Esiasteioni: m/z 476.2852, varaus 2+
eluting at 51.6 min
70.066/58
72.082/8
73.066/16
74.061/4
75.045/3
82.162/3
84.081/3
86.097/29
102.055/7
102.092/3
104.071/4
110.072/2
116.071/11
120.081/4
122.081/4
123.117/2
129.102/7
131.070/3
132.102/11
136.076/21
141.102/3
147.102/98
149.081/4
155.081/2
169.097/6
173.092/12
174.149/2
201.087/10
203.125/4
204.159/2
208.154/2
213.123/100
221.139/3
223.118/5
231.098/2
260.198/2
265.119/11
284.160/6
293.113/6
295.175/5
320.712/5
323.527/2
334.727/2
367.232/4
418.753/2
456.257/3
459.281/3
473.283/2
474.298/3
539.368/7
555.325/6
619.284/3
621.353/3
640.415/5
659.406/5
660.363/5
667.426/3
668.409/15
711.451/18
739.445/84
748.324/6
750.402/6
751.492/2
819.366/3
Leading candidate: AEVRVIAPP
P(correct): 99%
Alternatives: none found
Modifications: none; Theoretical neutral mass: 950.5549 Da; Precursor error: +1.0 ppm; Protein's organism: Homo sapiens; Measured neutral mass: 950.556 Da; Order not fixed by the main ion series: A1-E2, V3-R4
Assigned peaks:
ion	m/z
y2+	213.123
b7+	739.445
imm P	70.066
imm L/I	86.097
a7+	711.451
b6+	668.409
a2+	173.092
y1+	116.071
b2+	201.087
imm V	72.082
imm E	102.055
int AP	169.097
y3+	284.160
b5+	555.325
a6+	640.415
b4+	456.257
int AP-CO	141.102
b8++	418.753

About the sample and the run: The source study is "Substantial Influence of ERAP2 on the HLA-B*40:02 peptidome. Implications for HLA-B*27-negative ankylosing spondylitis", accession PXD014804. The sample was obtained from Homo sapiens. Experimental condition: strain: HMy2.C1R transfected with HLA-B*40:02; material: B lymphoblastoid cells; extract: HLA class I-bound peptides (W6/32 immunoaffinity, acid elution). No protease was used to prepare these peptides. Instrument: Q Exactive, HCD.